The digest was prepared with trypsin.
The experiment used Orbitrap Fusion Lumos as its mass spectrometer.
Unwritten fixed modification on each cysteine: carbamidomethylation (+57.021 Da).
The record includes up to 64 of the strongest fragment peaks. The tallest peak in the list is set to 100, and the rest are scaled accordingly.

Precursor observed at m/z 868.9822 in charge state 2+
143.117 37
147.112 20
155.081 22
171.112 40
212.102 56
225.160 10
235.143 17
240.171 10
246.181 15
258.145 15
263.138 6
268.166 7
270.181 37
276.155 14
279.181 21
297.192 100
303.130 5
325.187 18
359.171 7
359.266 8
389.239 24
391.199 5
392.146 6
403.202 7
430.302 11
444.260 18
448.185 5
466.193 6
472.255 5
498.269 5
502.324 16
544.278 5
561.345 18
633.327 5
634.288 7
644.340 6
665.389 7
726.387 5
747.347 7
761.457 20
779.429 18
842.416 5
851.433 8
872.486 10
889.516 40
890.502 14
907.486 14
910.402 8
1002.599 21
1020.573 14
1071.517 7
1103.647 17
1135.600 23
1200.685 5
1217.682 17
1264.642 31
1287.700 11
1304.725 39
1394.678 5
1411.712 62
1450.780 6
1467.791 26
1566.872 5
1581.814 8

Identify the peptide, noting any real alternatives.
AVVYSNTIQSIMAIVK
Confidence: 99%

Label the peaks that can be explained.
143.117 a2; 147.112 y1; 171.112 b2; 246.181 y2; 270.181 b3; 303.130 int(SNT); 359.266 y3; 403.202 int(SIMA); 430.302 y4; 466.193 int(YSNT); 561.345 y5; 761.457 y7; 872.486 y8-NH3; 889.516 y8; 1002.599 y9; 1103.647 y10; 1217.682 y11; 1287.700 y12-NH3; 1304.725 y12; 1467.791 y13

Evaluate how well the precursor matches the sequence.
Theoretical m/z = 868.9844, thus error = -2.5 ppm.